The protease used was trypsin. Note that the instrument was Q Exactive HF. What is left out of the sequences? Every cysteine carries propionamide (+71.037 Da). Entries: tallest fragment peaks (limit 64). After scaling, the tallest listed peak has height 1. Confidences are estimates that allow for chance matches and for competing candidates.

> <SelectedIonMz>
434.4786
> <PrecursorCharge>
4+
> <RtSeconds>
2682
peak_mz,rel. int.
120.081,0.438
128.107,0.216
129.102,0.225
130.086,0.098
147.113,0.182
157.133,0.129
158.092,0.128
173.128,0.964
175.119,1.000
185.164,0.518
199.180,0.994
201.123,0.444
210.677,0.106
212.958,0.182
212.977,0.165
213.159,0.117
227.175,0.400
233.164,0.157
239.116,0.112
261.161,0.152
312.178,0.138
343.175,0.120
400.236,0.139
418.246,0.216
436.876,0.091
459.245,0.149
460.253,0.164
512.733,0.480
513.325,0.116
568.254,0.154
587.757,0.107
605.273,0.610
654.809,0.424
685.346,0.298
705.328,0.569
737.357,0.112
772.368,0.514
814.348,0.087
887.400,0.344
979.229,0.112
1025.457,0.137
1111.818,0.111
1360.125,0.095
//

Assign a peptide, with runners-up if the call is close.
ILVTVGQHDSPEFHR
Match confidence: 0.99

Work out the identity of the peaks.
  175.119 y1
  312.178 y2
  459.245 y3
  685.346 y5
  343.175 y5^2+
  772.368 y6
  887.400 y7
  512.733 y8^2+
  605.273 y10^2+
  654.809 y11^2+
  436.876 y11^3+
  705.328 y12^2+
  227.175 b2
  158.092 y1-17
  568.254 y9-17^2+
  199.180 a2
  173.128 int VT-28
  185.164 int LV-28
  201.123 int VT
  213.159 int LV
  120.081 imm. F